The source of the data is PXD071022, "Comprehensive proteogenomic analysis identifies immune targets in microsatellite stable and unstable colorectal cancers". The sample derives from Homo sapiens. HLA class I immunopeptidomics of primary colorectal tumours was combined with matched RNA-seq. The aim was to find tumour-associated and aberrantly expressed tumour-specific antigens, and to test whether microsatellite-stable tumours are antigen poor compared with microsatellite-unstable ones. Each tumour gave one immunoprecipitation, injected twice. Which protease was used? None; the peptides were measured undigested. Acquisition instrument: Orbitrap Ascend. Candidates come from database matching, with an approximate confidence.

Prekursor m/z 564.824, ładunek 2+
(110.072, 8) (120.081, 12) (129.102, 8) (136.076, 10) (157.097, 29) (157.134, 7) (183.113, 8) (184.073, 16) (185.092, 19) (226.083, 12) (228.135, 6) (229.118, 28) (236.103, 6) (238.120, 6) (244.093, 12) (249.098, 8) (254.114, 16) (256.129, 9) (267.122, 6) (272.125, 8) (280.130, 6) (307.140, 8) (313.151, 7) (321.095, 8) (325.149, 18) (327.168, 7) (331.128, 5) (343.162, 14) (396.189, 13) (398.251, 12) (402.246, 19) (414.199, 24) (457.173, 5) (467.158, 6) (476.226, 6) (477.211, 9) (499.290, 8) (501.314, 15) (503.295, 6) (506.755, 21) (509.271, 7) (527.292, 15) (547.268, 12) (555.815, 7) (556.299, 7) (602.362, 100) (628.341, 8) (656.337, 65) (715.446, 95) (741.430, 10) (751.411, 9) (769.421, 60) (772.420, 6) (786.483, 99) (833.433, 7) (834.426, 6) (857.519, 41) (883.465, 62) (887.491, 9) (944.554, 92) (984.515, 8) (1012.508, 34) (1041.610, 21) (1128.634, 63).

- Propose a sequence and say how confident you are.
  SPSAAITVQRV, almost certain, 98%

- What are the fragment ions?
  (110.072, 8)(?) (120.081, 12)(?) (129.102, 8)(?) (136.076, 10)(?) (157.097, 29)(a2) (157.134, 7)(?) (183.113, 8)(?) (184.073, 16)(?) (185.092, 19)(b2) (226.083, 12)(?) (228.135, 6)(internal VQ) (229.118, 28)(?) (236.103, 6)(?) (238.120, 6)(internal PSA-18) (244.093, 12)(?) (249.098, 8)(?) (254.114, 16)(b3-18) (256.129, 9)(internal PSA) (267.122, 6)(?) (272.125, 8)(b3) (280.130, 6)(?) (307.140, 8)(?) (313.151, 7)(?) (321.095, 8)(?) (325.149, 18)(b4-18) (327.168, 7)(internal PSAA) (331.128, 5)(?) (343.162, 14)(b4) (396.189, 13)(b5-18) (398.251, 12)(?) (402.246, 19)(y3) (414.199, 24)(b5) (457.173, 5)(?) (467.158, 6)(?) (476.226, 6)(?) (477.211, 9)(?) (499.290, 8)(?) (501.314, 15)(y4) (503.295, 6)(?) (506.755, 21)(?) (509.271, 7)(b6-18) (527.292, 15)(?) (547.268, 12)(?) (555.815, 7)(precursor-18^2) (556.299, 7)(?) (602.362, 100)(y5) (628.341, 8)(?) (656.337, 65)(?) (715.446, 95)(y6) (741.430, 10)(?) (751.411, 9)(?) (769.421, 60)(?) (772.420, 6)(?) (786.483, 99)(y7) (833.433, 7)(?) (834.426, 6)(?) (857.519, 41)(y8) (883.465, 62)(?) (887.491, 9)(?) (944.554, 92)(y9) (984.515, 8)(?) (1012.508, 34)(?) (1041.610, 21)(y10) (1128.634, 63)(precursor).

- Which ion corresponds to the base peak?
  Peak m/z 602.362 -> y5: the last 5 residues (TVQRV), charge 1+.